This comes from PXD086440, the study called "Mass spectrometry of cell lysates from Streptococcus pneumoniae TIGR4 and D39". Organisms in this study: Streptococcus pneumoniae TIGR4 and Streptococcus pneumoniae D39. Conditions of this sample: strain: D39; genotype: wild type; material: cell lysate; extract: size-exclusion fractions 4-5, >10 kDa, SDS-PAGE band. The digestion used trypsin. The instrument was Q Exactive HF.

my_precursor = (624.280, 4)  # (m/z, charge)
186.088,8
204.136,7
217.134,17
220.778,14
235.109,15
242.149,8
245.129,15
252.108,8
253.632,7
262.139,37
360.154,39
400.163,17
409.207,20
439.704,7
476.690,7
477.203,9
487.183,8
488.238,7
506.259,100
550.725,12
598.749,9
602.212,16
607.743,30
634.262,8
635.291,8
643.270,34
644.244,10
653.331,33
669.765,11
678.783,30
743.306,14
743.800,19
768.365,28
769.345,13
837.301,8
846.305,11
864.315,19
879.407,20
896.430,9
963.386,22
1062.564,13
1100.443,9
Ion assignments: y2 +DK 262.14, y3 +F 409.21, y4 +P 506.26, y4^2 253.63, y5 +F 653.33, y6 +D 768.37, b3 +FDH 400.16, b5 +SD 602.21, b7 +FD 864.32, b8 +V 963.39, b9 +H 1100.44, b9^2 550.73, b10^2 +N 607.74, b11^2 +A 643.27, b12^2 +A 678.78, b13^2 +E 743.31, y7-18^2 439.70, b7-18 846.31, b10-18^2 598.75, b11-18^2 634.26, a2 235.11, int NA 186.09, int FP-28 217.13, int IQ 242.15, int FP 245.13, int HN 252.11, int DFP 360.15
Proposed sequence: FDHSDFDVHNAAEIQDFPFDK - 0.99
Formula: C113H152N28O37
Monoisotopic mass: 2493.0873 Da
Cleavages seen: 14 of 20
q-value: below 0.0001
Precursor neutral mass: 2493.091 Da